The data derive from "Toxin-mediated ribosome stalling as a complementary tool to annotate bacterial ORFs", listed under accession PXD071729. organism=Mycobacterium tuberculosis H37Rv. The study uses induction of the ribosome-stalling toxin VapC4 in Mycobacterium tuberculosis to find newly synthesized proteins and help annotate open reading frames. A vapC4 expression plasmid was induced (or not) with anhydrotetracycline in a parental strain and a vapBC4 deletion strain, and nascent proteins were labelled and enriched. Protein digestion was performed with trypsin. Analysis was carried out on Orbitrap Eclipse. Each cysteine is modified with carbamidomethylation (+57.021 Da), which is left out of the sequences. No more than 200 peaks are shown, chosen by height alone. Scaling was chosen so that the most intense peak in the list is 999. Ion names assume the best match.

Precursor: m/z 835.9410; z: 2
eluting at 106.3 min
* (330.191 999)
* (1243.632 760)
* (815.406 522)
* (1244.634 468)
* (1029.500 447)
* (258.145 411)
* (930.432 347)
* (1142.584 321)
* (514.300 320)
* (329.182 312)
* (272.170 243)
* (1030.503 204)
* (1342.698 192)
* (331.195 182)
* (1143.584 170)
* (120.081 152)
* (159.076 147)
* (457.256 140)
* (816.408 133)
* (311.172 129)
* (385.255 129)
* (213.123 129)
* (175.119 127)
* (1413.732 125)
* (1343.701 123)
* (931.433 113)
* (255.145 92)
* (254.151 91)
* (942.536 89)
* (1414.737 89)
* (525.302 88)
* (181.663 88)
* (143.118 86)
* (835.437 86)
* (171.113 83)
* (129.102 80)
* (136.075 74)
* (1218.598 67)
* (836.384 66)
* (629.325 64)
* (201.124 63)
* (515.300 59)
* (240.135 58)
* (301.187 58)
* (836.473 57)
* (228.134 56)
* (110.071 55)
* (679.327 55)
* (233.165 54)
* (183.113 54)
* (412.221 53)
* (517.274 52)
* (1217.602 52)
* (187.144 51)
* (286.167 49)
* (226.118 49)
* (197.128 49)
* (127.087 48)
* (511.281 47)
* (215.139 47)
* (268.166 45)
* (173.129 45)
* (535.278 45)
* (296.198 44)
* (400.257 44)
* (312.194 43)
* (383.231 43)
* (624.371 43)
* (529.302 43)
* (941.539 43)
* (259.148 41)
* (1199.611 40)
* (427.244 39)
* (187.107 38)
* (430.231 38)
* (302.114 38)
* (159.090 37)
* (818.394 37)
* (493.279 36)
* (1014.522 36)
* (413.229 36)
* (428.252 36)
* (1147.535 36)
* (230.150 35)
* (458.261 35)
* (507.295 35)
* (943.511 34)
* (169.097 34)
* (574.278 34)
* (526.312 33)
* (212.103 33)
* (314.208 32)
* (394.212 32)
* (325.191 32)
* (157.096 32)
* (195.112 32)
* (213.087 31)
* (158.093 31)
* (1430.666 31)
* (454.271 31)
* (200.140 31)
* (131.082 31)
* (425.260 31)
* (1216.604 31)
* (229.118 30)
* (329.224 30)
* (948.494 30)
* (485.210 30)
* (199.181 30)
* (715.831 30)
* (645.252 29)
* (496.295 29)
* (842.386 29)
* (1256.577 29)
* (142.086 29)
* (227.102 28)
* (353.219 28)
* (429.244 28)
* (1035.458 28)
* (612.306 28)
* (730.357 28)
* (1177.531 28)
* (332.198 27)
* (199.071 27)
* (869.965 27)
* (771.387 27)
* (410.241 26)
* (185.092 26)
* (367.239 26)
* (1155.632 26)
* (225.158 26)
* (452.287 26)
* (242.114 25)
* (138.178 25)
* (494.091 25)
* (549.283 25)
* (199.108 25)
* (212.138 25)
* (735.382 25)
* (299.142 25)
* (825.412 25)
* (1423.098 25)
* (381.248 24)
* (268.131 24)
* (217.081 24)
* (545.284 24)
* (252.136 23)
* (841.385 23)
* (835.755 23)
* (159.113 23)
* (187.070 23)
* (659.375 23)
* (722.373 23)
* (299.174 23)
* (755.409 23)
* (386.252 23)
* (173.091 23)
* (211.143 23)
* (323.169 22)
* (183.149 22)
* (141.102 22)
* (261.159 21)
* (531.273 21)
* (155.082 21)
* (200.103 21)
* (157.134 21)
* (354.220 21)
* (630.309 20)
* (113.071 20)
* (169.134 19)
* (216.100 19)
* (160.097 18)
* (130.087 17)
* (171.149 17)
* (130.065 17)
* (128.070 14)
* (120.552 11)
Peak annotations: 175.119 (y1 +R); 272.170 (y2 +P); 385.255 (y3 +L); 514.300 (y4 +E); 629.325 (y5 +D); 815.406 (y6 +W); 930.432 (y7 +D); 1029.500 (y8 +V); 1142.584 (y9 +L); 1243.632 (y10 +T); 1342.698 (y11 +V); 1413.732 (y12 +A); 159.076 (b2 +TG); 258.145 (b3 +V); 329.182 (b4 +A); 529.302 (b6 +VT); 158.093 (y1-NH3); 255.145 (y2-NH3); 612.306 (y5-NH3); 240.135 (b3-H2O); 311.172 (b4-H2O); 410.241 (b5-H2O); 511.281 (b6-H2O); 624.371 (b7-H2O); 131.082 (a2); 230.150 (a3); 301.187 (a4); 129.102 (internal GV-CO); 143.118 (internal VA-CO); 157.096 (internal GV); 171.113 (internal VA); 173.129 (internal VT-CO); 183.113 (internal VT-H2O); 183.149 (internal LP-CO); 187.144 (internal TL-CO); 197.128 (internal TL-H2O); 201.124 (internal VT); 211.143 (internal LP); 215.139 (internal TL); 228.134 (internal GVA); 296.198 (internal VTL-H2O); 302.114 (internal DW); 314.208 (internal VTL); 159.090 (immonium W); 259.148 (b3 13C); 515.300 (y4 13C); 816.408 (y6 13C); 931.433 (y7 13C); 1030.503 (y8 13C); 1143.584 (y9 13C); 1244.634 (y10 13C); 1343.701 (y11 13C); 1414.737 (y12 13C)
Proposed peptide: TGVAVTLVDWDELPR (0.99)
Modifications: none
Molecular formula: C75H119N19O24
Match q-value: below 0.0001
Protein: RNA helicase (rhlE, O05855)
Location: 367-381
Organism: Mycobacterium tuberculosis
Stretches of unproven order: T1-G2